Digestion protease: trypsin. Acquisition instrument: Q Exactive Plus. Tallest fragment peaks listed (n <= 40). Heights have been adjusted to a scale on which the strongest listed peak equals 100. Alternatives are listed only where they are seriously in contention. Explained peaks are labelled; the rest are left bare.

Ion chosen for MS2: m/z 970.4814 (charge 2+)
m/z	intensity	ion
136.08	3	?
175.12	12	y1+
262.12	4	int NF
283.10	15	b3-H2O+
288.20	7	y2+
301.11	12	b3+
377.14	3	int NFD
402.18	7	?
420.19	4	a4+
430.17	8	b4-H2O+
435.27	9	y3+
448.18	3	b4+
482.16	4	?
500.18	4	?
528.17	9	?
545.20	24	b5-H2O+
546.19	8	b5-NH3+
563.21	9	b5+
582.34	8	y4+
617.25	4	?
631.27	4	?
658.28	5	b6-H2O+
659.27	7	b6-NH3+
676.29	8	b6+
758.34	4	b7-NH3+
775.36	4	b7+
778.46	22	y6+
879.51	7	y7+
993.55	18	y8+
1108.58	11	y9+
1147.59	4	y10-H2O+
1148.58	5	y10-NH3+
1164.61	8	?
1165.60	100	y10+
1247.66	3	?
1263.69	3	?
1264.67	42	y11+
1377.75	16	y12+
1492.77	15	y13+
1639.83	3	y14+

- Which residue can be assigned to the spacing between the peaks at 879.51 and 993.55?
  Gap: 114.04 | Match: asparagine (N) | Residue mass: 114.04

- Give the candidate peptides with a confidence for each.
  EGNFDLVGN[Deamidated]NTPVFFIR (95%)

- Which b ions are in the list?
  b3, b4, b5, b6 and b7.

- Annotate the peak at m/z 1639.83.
  The peak at m/z 1639.83 is the ion y14+, which here means the last 14 residues (FDLVGNNTPVFFIR), charge 1+.